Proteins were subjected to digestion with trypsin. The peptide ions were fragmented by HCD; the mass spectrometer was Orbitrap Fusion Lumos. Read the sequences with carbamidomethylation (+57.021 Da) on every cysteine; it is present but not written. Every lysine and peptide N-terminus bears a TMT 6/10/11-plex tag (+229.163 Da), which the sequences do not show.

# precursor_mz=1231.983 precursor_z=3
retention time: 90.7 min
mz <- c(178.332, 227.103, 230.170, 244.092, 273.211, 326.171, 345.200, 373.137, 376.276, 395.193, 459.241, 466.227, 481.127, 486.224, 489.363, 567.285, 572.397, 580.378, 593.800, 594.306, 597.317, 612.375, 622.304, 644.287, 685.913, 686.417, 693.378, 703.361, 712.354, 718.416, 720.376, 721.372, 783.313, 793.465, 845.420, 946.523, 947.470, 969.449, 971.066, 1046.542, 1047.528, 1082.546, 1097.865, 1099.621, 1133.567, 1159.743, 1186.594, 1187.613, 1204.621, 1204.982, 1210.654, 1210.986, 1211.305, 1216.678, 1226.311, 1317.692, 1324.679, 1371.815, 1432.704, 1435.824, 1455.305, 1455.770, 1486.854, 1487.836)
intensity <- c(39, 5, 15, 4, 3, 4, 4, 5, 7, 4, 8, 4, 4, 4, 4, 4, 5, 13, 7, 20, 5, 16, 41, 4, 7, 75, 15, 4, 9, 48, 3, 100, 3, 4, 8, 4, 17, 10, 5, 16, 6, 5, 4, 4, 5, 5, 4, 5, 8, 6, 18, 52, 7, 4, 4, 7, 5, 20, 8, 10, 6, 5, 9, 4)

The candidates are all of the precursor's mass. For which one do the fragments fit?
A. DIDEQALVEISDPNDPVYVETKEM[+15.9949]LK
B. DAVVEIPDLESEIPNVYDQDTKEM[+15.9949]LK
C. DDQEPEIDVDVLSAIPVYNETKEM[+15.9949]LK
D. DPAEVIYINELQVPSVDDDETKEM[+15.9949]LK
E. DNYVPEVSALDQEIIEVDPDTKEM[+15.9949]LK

E, peptide DNYVPEVSALDQEIIEVDPDTKEM[+15.9949]LK. Matched b and y fragment ions: 4 for A, 4 for B, 4 for C, 4 for D and 15 for E.

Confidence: confident, 99%
Fragment ions: 721.372 = b4, 686.417 = y8-CH4SO^2, 1210.986 = precursor-CH4SO^3 isotope, 718.416 = y8^2, 622.304 = b3, 594.306 = a3, 1210.654 = precursor-CH4SO^3, 947.470 = b6, 1046.542 = b7, 612.375 = y6^2, 230.170 = intact tag, 693.378 = a4, 580.378 = y6-CH4SO^2, 1435.824 = y8, 1486.854 = y9-CH4SO, 459.241 = b2, 1432.704 = b11, 1317.692 = b10, 376.276 = y1, 1133.567 = b8, 572.397 = y3-CH4SO, 1159.743 = y6-CH4SO, 227.103 = internal PE, 373.137 = internal DQE, 326.171 = internal VPE, 946.523 = y12^2, 1226.311 = precursor-NH3^3, 244.092 = internal DQ, 486.224 = internal LDQE, 1186.594 = b9-H2O, 345.200 = b1, 703.361 = b4-H2O, 489.363 = y2